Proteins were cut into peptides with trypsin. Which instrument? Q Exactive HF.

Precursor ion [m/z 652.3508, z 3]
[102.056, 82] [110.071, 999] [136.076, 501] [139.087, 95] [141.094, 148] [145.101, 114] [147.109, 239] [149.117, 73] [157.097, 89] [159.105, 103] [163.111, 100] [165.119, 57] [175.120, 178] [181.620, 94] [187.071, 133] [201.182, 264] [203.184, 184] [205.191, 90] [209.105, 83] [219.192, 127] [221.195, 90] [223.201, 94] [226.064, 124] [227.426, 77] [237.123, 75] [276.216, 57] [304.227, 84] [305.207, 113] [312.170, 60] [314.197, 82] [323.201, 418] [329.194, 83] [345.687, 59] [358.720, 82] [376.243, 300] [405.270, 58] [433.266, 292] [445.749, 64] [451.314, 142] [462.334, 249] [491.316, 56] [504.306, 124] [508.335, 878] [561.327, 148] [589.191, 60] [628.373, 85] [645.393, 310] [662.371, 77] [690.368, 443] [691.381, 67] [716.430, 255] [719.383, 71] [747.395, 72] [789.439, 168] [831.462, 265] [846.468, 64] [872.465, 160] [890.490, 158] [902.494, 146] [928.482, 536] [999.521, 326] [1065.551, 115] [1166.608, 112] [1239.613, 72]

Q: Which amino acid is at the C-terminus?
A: K, that is, lysine.

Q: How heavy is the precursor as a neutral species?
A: 1954.031 Da [(m/z − 1.00728) × 3].

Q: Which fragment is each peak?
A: {"451.314": "y1", "645.393": "y2", "323.201": "y2++", "716.430": "y3", "358.720": "y3++", "831.462": "y4", "902.494": "y5", "1065.551": "y6", "1166.608": "y7", "433.266": "b1", "504.306": "b2", "561.327": "b3", "690.368": "b4", "789.439": "b5", "890.490": "b6", "1239.613": "b9", "628.373": "y2-NH3", "872.465": "b6-H2O", "405.270": "a1", "662.371": "a4", "187.071": "internal GE", "102.056": "imm. E", "110.071": "imm. H", "136.076": "imm. Y"}

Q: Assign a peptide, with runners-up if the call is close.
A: [iTRAQ8plex]-QAGEVTYADAH[Carbamidomethyl]K[iTRAQ8plex] - fairly high, 90%

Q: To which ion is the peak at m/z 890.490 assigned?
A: m/z 890.490: b6, the first 6 residues (QAGEVT), charge 1+.

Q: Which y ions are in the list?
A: y1, y2, y3, y4, y5, y6 and y7.

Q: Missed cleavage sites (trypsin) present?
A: Missed cleavages: none.